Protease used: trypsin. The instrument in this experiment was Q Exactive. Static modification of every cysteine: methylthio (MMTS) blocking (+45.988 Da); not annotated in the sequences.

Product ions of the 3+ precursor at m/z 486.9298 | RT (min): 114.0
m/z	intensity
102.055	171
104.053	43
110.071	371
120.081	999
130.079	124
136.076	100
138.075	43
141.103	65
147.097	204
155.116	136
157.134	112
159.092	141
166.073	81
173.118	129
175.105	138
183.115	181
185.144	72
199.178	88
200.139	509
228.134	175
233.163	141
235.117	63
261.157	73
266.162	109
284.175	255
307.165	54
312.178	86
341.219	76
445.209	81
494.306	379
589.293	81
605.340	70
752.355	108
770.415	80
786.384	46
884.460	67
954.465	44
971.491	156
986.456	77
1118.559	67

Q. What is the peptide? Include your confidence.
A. {"NLIFSNFEPLHK": "99%"}

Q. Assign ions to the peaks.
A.
mz,ion
102.055,imm. E
110.071,imm. H
120.081,imm. F
200.139,a2+
228.134,b2+
233.163,int(IF-CO)
261.157,int(IF)
266.162,y2-H2O+
284.175,y2+
312.178,y5++
341.219,b3+
494.306,y4+
605.340,y5-H2O+
770.415,y6+
884.460,y7+
954.465,y8-NH3+
971.491,y8+
1118.559,y9+

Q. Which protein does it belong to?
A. FERM, ARHGEF and pleckstrin domain-containing protein 1 (FARP1, F1P065), residues 583 to 594.

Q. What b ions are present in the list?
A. b2 and b3.